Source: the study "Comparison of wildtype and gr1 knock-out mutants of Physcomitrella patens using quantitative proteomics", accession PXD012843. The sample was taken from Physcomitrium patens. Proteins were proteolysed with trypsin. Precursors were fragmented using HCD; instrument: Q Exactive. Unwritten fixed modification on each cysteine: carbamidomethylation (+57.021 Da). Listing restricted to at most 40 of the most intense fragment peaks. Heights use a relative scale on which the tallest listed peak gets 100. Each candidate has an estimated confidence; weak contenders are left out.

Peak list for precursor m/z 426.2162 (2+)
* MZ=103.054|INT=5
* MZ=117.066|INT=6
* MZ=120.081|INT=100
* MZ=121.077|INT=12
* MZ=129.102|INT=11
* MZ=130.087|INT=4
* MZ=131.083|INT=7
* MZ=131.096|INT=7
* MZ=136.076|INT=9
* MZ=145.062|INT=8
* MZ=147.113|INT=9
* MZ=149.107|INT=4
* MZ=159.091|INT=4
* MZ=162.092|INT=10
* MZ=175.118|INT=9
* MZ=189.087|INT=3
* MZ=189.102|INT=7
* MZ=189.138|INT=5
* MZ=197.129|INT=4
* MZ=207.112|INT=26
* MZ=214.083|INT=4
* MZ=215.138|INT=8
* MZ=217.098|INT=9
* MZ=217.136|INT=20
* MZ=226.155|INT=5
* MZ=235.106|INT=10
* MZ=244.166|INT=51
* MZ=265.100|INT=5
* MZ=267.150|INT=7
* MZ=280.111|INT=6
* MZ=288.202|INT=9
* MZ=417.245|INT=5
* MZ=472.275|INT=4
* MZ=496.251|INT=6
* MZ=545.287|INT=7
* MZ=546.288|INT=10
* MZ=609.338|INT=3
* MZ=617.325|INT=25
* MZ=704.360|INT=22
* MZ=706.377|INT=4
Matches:
1. FSAEELR [99%]
Chemical formula: C37H58N10O13
Calculated monoisotopic mass: 850.4185 Da
Precursor error: -0.7 ppm
Share of listed intensity explained: 48%
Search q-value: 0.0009
Observed mass: 850.418 Da
Ions assigned:
* 120.081 = imm. F
* 175.118 = y1
* 207.112 = a2
* 217.098 = b2-H2O
* 235.106 = b2
* 288.202 = y2
* 417.245 = y3
* 546.288 = y4
* 617.325 = y5
* 704.360 = y6